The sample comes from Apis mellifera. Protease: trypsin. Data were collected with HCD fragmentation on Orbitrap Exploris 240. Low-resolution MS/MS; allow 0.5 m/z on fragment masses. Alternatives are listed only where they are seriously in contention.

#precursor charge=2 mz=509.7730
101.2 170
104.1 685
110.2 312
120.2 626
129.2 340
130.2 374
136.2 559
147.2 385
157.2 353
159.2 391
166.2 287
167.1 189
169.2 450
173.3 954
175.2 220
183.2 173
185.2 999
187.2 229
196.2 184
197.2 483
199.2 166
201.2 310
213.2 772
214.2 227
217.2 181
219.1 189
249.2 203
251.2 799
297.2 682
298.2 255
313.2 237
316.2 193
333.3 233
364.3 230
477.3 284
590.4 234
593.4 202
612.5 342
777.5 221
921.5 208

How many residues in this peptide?
Length: 9 residues.

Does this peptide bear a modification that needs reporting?
No modification to report.

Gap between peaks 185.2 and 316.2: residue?
The residue mass of methionine (M) is 131.0, which matches the gap of 131.0.

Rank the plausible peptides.
PSMIIGSWK
Certainty: 99%

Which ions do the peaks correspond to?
[(185.2, "b2"), (104.1, "imm. M"), (159.2, "imm. W"), (147.2, "y1"), (130.2, "y1-NH3"), (157.2, "a2"), (129.2, "y1-H2O"), (477.3, "y4"), (590.4, "y5"), (333.3, "y2"), (921.5, "y8"), (316.2, "b3")]

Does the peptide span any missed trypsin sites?
It has none.

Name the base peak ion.
You are looking at b2 at m/z 185.2, which corresponds to the first 2 residues (PS), charge 1+.

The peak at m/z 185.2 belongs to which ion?
Peak m/z 185.2 -> b2: the first 2 residues (PS), charge 1+.

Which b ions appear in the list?
b2 and b3.